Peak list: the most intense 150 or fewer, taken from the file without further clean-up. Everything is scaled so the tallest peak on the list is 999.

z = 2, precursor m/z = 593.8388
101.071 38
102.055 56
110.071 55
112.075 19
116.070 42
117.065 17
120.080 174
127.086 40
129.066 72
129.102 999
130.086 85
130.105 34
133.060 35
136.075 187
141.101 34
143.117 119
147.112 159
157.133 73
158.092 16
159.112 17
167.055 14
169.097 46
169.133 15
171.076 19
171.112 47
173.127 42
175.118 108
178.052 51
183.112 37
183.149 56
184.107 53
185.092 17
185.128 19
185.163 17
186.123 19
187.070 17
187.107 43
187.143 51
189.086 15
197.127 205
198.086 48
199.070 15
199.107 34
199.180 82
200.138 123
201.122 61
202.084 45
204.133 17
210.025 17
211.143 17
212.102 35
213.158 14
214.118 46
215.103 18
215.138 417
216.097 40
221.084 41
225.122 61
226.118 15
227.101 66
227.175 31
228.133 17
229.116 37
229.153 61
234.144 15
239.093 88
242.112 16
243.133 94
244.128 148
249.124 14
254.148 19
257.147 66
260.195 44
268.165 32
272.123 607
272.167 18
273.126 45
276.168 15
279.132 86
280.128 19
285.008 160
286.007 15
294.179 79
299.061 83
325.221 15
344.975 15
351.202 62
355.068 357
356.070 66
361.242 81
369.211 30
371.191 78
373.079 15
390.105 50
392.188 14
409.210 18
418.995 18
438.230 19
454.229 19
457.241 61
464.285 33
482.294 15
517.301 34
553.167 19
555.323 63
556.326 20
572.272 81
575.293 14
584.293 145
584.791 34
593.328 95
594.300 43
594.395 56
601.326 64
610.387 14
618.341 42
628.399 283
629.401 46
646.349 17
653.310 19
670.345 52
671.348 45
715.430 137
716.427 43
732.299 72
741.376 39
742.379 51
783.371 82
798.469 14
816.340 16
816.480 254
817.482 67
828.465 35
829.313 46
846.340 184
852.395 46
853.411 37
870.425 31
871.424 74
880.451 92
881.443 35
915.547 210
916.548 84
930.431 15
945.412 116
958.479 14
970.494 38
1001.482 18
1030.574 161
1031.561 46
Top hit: [Carbamidomethyl]-VDVTSPGLTIK
Estimated probability: 80%
Labelled peaks:
ion	m/z
y1	147.112
y2	260.195
y3	361.242
y6	628.399
y7	715.430
y8	816.480
y9	915.547
y10	1030.574
b2	272.123
b3	371.191
y1-NH3	130.086
y6-H2O	610.387
y8-H2O	798.469
b4-H2O	454.229
a1	129.102
a2	244.128
internal-SPG	242.112
internal-PGL	268.165
internal-PGLT	369.211
internal-PGLTI	482.294
a1 isotope	130.105
b2 isotope	273.126
y6 isotope	629.401
y8 isotope	817.482
y9 isotope	916.548

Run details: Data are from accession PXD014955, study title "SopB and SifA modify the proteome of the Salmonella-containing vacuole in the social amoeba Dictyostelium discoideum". The study's record names Dictyostelium discoideum and Salmonella enterica subsp. enterica serovar Typhimurium str. 14028S. The study asks how the Salmonella Typhimurium effectors SopB and SifA remodel the Salmonella-containing vacuole in the amoeba Dictyostelium discoideum. Fractions enriched in the vacuoles were isolated from amoebae infected with wild-type, sopB or sifA bacteria and analysed by gel-fractionated shotgun proteomics. Recorded for this sample: fraction: gel slice 6. Enzymatic digestion was performed using trypsin. The spectra come from Q Exactive, and fragmentation was by HCD.